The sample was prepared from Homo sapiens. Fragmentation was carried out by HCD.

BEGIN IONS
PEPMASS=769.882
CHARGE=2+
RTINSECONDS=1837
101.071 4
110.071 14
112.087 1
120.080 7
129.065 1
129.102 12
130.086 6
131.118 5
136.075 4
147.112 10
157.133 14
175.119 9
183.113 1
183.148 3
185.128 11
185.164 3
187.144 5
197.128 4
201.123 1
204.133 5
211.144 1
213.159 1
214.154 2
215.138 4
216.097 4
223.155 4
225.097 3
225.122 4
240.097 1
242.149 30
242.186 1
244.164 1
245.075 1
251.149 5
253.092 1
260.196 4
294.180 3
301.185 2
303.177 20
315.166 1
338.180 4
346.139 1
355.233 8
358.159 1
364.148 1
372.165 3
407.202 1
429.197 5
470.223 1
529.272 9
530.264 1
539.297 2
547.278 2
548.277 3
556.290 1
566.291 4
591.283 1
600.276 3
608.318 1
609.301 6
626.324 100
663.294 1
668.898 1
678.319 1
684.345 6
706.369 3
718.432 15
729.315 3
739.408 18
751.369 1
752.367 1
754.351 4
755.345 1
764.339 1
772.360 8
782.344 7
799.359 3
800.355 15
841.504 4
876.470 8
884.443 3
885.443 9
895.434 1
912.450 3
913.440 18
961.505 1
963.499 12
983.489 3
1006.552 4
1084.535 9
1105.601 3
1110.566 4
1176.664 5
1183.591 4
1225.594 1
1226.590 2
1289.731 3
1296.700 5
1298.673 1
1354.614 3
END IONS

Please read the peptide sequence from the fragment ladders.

Precursor m/z 769.882, charge 2+, neutral mass 1537.749 Da.

For the y series, read from the C-terminus and start from water plus a proton (19.018):
y1 175.119: +156.101 = R
y2 303.177: +128.058 = Q
y4 529.272: +226.095 = a gap that may be E + P (this step gives no order)
y5 626.324: +97.052 = P
y6 739.408: +113.084 = L/I
y7 876.470: +137.062 = H
y8 963.499: +87.029 = S
y9 1110.566: +147.067 = F
y10 1225.594: +115.028 = D
What remains between the final y ion and the whole peptide (MH+)? 313.16 = an unresolved gap

b-ion series, N-terminus onward, starting at 1.007 (a proton):
b2 185.128: +184.121 = a gap that may be A + L/I (this step gives no order)
b4 429.197: +244.069 = a gap that may be D + E, or M(+15.99) + P (this step gives no order)
b6 663.294: +234.097 = a gap that may be A + Y, or F + S, or H + P (this step gives no order)
b7 800.355: +137.061 = H
b8 913.440: +113.085 = L/I

Across the two ladders, b 185.128 to the complement of y 1225.594: 129.04 = E

These singly charged ions give only part of the sequence: <184.121>EDFSHLP<226.095>QR. Any L could be I.

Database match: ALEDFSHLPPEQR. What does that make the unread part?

184.121 Da is AL, whose residues add up to 184.121.
226.095 Da is PE, whose residues add up to 226.095.
Total: 1537.753 Da calculated, 1537.749 Da from the precursor.

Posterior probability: 99%
Marked peaks: 101.071 imm Q; 110.071 imm H; 112.087 imm R-NH3; 120.080 imm F; 157.133 a2; 175.119 y1; 183.148 int(LP-CO); 185.128 b2; 211.144 int(LP); 223.155 int(HL-CO); 225.097 int(SH); 245.075 int(ED); 251.149 int(HL); 303.177 y2; 338.180 int(SHL); 358.159 int(LED); 372.165 int(FSH); 429.197 b4; 529.272 y4; 547.278 y9-NH3++; 608.318 y5-H2O; 609.301 y5-NH3; 626.324 y5; 663.294 b6; 739.408 y6; 772.360 a7; 782.344 b7-H2O; 800.355 b7; 876.470 y7; 885.443 a8; 895.434 b8-H2O; 913.440 b8; 963.499 y8; 1110.566 y9; 1225.594 y10; 1226.590 y10 isotope